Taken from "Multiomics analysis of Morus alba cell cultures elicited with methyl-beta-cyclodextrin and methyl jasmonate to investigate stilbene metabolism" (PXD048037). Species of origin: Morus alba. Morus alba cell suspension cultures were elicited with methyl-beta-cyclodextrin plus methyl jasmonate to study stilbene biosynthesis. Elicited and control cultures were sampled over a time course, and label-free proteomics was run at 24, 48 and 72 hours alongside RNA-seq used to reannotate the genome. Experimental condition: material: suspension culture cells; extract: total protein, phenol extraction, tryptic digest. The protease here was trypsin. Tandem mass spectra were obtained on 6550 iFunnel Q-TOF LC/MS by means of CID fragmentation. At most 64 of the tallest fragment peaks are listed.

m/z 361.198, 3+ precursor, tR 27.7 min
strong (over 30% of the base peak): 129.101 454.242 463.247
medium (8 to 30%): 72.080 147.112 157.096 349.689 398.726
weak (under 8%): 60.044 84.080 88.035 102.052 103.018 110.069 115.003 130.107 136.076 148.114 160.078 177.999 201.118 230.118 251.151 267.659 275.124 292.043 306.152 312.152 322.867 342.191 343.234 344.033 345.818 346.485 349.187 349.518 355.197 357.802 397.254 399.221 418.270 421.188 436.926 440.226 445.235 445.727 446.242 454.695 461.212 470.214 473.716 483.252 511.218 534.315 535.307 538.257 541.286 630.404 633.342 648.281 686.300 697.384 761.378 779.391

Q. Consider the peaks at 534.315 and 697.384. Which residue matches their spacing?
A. That is a gap of 163.069, so it matches tyrosine (Y) (residue mass 163.063).

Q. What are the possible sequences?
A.
* GVEVYHHLK - 0.99

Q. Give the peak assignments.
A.
immonium V: 72.080
immonium K-NH3: 84.080
immonium H: 110.069
a2: 129.101
a2 isotope: 130.107
immonium Y: 136.076
y1: 147.112
y1 isotope: 148.114
b2: 157.096
int HL: 251.151
y4²⁺: 267.659
int HH: 275.124
y8³⁺: 342.191
y5²⁺: 349.187
precursor-H2O³⁺: 355.197
y3: 397.254
y6²⁺: 398.726
y7-H2O²⁺: 454.242
y7²⁺: 463.247
y4: 534.315
y5: 697.384